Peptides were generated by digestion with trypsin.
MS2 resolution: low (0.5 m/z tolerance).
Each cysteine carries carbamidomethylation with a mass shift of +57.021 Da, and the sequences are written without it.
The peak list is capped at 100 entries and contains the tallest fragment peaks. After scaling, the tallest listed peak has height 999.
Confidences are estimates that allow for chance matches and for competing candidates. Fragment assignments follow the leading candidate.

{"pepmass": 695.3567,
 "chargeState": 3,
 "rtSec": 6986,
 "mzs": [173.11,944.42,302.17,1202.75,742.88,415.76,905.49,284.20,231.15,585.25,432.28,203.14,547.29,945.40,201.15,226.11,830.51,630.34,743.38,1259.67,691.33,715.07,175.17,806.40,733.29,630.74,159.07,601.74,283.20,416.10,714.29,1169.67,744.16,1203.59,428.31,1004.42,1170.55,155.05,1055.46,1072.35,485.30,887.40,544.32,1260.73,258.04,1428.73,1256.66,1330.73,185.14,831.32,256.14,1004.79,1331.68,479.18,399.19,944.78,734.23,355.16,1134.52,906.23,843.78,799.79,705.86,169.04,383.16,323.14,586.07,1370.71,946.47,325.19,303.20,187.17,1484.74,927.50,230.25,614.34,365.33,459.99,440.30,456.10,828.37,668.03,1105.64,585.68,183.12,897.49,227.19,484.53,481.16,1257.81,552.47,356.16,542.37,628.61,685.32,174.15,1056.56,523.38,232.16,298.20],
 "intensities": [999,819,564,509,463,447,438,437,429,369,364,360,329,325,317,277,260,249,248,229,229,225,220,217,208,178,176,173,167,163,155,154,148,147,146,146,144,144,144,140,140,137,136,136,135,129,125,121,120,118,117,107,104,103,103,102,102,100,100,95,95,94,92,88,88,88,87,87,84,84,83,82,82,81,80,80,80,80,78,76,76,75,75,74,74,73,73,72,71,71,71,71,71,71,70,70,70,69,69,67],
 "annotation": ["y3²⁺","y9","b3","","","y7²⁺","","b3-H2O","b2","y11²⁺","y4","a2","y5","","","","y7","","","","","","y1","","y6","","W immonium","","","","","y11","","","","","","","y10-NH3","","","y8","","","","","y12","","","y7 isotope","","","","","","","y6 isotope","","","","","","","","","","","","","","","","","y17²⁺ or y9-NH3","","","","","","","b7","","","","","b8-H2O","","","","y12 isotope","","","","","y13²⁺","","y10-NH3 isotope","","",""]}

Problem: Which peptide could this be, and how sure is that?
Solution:
1. TEAWKVLSPQGGPWDSVAR (confidence 99%)